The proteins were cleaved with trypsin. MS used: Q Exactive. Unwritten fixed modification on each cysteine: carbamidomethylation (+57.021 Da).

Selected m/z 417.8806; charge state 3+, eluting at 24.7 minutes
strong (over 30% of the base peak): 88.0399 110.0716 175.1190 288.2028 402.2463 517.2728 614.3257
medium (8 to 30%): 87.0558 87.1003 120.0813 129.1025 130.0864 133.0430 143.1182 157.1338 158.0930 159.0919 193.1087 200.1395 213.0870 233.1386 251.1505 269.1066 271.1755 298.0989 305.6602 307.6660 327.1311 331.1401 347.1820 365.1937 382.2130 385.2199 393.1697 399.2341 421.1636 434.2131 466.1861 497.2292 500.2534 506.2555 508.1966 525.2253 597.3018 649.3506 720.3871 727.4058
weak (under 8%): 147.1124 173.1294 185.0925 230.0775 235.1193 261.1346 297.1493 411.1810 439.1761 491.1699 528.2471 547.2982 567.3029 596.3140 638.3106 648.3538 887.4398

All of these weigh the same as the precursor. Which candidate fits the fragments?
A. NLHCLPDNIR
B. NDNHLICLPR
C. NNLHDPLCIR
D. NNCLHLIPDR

Answer: A

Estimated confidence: almost certain
Annotated peaks: y_1 +R = 175.1190 | y_2 +I = 288.2028 | y_3 +N = 402.2463 | y_4 +D = 517.2728 | y_5 +P = 614.3257 | y_5²⁺ = 307.6660 | y_6 +L = 727.4058 | y_7 +C = 887.4398 | b_3 +NLH = 365.1937 | b_4 +C = 525.2253 | b_5 +L = 638.3106 | y_1-NH3 = 158.0930 | y_2-NH3 = 271.1755 | y_3-NH3 = 385.2199 | y_5-H2O = 596.3140 | y_5-NH3 = 597.3018 | b_3-H2O = 347.1820 | b_4-NH3 = 508.1966 | a_1 = 87.0558 | a_2 = 200.1395 | a_4 = 497.2292 | int(PD-CO) = 185.0925 | int(PD) = 213.0870 | int(DN) = 230.0775 | int(LH) = 251.1505 | int(HC) = 298.0989 | int(PDN) = 327.1311 | int(LHC) = 411.1810 | immonium D = 88.0399 | immonium H = 110.0716 | immonium C(cam) = 133.0430